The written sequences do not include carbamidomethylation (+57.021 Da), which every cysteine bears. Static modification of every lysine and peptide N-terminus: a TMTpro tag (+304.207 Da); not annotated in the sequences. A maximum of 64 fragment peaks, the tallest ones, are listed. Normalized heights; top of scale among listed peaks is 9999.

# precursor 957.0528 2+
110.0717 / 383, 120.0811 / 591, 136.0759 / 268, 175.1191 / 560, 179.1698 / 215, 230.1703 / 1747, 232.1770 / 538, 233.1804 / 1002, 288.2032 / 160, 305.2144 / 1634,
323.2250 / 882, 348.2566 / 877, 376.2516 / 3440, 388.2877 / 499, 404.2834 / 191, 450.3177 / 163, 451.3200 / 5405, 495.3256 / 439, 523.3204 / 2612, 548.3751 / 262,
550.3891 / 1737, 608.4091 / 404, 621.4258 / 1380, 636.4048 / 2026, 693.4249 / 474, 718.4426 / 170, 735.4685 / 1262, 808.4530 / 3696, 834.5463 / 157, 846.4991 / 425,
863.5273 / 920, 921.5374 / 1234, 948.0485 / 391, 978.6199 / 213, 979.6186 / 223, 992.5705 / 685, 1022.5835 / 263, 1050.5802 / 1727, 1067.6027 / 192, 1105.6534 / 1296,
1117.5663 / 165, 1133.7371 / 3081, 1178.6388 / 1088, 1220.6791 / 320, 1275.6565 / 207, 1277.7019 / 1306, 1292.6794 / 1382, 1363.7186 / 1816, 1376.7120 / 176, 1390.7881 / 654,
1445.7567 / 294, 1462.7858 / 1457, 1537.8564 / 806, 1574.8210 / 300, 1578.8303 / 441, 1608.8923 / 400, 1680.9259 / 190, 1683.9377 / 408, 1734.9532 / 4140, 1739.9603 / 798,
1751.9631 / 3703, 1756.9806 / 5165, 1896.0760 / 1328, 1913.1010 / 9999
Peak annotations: y1 at 451.3200; y2 at 550.3891; y3 at 621.4258; y4 at 735.4685; y5 at 863.5273; y6 at 992.5705; y7 at 1105.6534; y8 at 1220.6791; y9 at 1277.7019; y10 at 1390.7881; y11 at 1537.8564; b1 at 376.2516; b2 at 523.3204; b3 at 636.4048; b4 at 693.4249; b5 at 808.4530; b6 at 921.5374; b7 at 1050.5802; b8 at 1178.6388; b9 at 1292.6794; b10 at 1363.7186; b11 at 1462.7858; y4-NH3 at 718.4426; y5-NH3 at 846.4991; b9-NH3 at 1275.6565; b11-NH3 at 1445.7567; a1 at 348.2566; a2 at 495.3256; a3 at 608.4091; a7 at 1022.5835; precursor-H2O++ at 948.0485; precursor at 1913.1010; immonium F at 120.0811; cleaved tag at 305.2144
Candidate sequences: {"AFLGDLEQNAVK": "99%"}
Molecular formula: C74[13C]14H143N17[15N]4O25 | Theoretical neutral mass: 1912.0915 Da | Precursor mass error: -0.2 ppm | Matched intensity: 65% | Protein: Microtubule-actin cross-linking factor 1 isoform X1 (MACF1, A0A9F2QZF6) | Position in protein: 4315-4326 | Protein's organism: Python bivittatus | Neutral mass: 1912.091 Da | Order not shown by the fragments: none

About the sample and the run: Species: Python bivittatus. Conditions of this sample: material: heart ventricle tissue; mixed: pooled feeding timepoints (TMT multiplex). The sample was digested using trypsin. Data were collected on Q Exactive HF-X. Fragments with a clear isotope pattern were recalculated as singly charged ions.